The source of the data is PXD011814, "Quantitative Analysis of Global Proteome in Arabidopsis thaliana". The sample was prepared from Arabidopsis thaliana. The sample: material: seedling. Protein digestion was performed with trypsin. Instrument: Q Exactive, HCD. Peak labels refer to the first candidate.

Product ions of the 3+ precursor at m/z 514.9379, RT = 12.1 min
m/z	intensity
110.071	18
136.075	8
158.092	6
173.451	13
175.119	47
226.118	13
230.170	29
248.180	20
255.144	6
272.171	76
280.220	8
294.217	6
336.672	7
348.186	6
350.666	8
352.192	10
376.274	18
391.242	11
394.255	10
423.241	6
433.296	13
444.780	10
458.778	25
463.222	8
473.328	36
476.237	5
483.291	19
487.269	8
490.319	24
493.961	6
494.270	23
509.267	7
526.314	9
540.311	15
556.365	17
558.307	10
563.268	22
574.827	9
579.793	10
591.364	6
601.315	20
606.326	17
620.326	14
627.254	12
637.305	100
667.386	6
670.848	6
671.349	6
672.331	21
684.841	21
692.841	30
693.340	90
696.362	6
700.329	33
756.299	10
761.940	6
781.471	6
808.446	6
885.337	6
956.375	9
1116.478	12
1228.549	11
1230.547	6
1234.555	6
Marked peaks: 175.12 is y1 +R | 627.25 is y4 +YC[Carbamidomethyl]E | 756.30 is y5 +E | 885.34 is y6 +E | 956.38 is y7 +A | 294.22 is b1^2 +[TMT6plex]-K[TMT6plex] | 394.26 is b3^2 +AE | 458.78 is b4^2 +E | 540.31 is b5^2 +Y | 620.33 is b6^2 +C[Carbamidomethyl] | 684.84 is b7^2 +E | 158.09 is y1-NH3 | 136.08 is immonium Y | 230.17 is intact tag
Peptide: [TMT6plex]-K[TMT6plex]AEEYC[Carbamidomethyl]ER (99%)
Molecular formula: C60[13C]8H109N15[15N]2O21S; Intensity explained: 20%; Backbone bonds with an ion: 7 of 7; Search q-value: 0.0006; Order not shown by the fragments: none